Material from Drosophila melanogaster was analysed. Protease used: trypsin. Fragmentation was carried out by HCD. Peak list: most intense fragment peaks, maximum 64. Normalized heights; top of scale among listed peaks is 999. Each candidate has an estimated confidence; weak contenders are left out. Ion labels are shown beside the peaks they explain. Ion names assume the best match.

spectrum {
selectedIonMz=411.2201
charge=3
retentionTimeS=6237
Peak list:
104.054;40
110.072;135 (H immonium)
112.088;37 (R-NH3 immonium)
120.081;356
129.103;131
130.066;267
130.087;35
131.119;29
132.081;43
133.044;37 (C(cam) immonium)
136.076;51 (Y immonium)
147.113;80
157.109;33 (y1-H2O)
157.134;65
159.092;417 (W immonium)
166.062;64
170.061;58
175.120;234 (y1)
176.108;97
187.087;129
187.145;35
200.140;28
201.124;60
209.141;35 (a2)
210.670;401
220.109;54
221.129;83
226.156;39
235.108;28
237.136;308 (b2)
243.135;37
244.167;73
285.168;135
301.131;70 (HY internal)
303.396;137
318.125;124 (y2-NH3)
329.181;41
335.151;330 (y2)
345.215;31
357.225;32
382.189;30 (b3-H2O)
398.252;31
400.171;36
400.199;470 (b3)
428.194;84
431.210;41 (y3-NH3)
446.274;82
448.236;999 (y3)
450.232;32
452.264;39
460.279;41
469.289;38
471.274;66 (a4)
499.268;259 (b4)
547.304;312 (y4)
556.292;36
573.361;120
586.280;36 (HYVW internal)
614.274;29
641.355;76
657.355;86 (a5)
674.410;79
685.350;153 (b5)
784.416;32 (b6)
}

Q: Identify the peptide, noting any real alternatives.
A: {"VHYVWVLC[+57.0215]R": "99%"}